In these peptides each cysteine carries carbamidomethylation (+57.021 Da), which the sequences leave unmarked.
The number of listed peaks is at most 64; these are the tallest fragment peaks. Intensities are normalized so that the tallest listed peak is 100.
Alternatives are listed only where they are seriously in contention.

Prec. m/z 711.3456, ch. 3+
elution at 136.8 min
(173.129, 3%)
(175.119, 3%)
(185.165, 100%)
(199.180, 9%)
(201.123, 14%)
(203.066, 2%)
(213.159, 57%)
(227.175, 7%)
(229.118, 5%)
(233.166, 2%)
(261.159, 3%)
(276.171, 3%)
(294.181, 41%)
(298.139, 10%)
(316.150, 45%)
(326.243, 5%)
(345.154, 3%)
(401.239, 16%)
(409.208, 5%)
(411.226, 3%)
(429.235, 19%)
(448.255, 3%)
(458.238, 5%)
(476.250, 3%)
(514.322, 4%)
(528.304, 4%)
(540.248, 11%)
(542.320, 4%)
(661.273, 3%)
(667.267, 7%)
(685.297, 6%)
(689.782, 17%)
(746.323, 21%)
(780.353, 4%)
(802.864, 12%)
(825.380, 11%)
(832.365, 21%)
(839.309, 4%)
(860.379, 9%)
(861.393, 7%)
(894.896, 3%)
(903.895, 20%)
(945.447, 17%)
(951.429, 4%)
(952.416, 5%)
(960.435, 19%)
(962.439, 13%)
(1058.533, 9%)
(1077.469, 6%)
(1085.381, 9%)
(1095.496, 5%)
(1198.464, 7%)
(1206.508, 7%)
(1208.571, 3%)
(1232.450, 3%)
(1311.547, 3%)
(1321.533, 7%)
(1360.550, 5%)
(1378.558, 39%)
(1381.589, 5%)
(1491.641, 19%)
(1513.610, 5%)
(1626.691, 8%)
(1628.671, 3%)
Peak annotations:
a2 185.165
b2 213.159
internal LSD 316.150
y2 294.181
y12 1378.558
y13^2 746.323
y16^2 903.895
y17^2 960.435
internal ILSD 429.235
y13 1491.641
y12^2 689.782
internal LS 201.123
y8 962.439
y14^2 802.864
y7 825.380
y4 540.248
internal LSD-H2O 298.139
y15^2 860.379
internal IL-CO 199.180
y10 1206.508
y11 1321.533
internal IL 227.175
y9 1077.469
b3 326.243
internal DI 229.118
y3 409.208
y12-H2O 1360.550
b5 528.304
y17-H2O^2 951.429
internal LS-CO 173.129
y16-H2O^2 894.896
y11^2 661.273
y2-H2O 276.171
internal SD 203.066
Suggested sequence: VILSDILGDEDHLGDMDFK, probability 0.99
Mods: none; Elemental formula: C93H146N22O33S; Precursor mass error: +0.3 ppm; Matched intensity: 76%; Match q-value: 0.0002; Source protein: Polyribonucleotide nucleotidyltransferase (pnp, O66593); Species: Aquifex aeolicus; Neutral mass: 2131.015 Da; Termini: one end was not made by the enzyme; Order not fixed by the main ion series: V1-I2, L13-D15, F18-K19

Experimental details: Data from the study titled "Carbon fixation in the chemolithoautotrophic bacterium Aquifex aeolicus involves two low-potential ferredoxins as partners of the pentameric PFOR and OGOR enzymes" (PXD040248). Organism: Aquifex aeolicus. Experimental condition: strain: VF5; material: cells; medium: SME mineral medium with thiosulfate under H2/CO2; time: late exponential phase; extract: total protein extract (5% SDS), S-Trap digestion. The protease here was trypsin. Tandem mass spectra were obtained on Q Exactive by means of HCD fragmentation.